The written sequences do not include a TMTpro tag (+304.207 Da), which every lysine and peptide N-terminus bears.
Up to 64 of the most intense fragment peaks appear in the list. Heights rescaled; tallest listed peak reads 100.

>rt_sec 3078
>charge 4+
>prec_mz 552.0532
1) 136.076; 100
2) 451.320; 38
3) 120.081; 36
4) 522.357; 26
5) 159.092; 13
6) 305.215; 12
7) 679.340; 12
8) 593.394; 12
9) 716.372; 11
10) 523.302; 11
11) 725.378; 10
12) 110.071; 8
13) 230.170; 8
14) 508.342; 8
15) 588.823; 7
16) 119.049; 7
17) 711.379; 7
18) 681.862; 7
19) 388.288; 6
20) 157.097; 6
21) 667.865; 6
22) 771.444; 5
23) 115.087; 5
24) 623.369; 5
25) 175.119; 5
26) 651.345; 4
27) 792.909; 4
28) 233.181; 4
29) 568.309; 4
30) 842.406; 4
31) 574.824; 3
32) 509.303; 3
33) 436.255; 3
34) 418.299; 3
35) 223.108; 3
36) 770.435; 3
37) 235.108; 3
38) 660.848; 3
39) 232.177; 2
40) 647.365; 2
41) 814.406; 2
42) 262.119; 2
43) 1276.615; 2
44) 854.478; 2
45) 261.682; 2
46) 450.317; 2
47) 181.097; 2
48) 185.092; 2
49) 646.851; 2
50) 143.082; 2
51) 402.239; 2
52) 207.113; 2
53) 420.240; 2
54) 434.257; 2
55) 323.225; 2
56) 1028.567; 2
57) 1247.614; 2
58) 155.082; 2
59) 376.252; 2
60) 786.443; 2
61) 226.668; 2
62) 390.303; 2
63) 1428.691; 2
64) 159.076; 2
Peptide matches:
1. LNDRIEMWSYAAK: 99%
Calculated monoisotopic mass: 2204.1909 Da | Share of listed intensity explained: 59% | Cleavages seen: 10 of 12 | Stretches of unproven order: N2-D3, I5-E6
Peak annotations:
y1+	451.320
y2+	522.357
y2++	261.682
y3+	593.394
b1+	418.299
b3+	647.365
b4++	402.239
b6++	523.302
b7++	588.823
b8++	681.862
b9++	725.378
b4-NH3+	786.443
b6-NH3+	1028.567
b9-H2O++	716.372
a1+	390.303
int AA-CO	115.087
int AA	143.082
int YA-CO	207.113
int YA	235.108
immonium Y	136.076
immonium W	159.092
intact tag	305.215

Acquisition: Sampled organism(s): Homo sapiens. Experimental condition: strain: LNCaP; material: nuclear lysate. Digestion of the proteins employed trypsin. Run on Orbitrap Exploris 480, fragmented with HCD.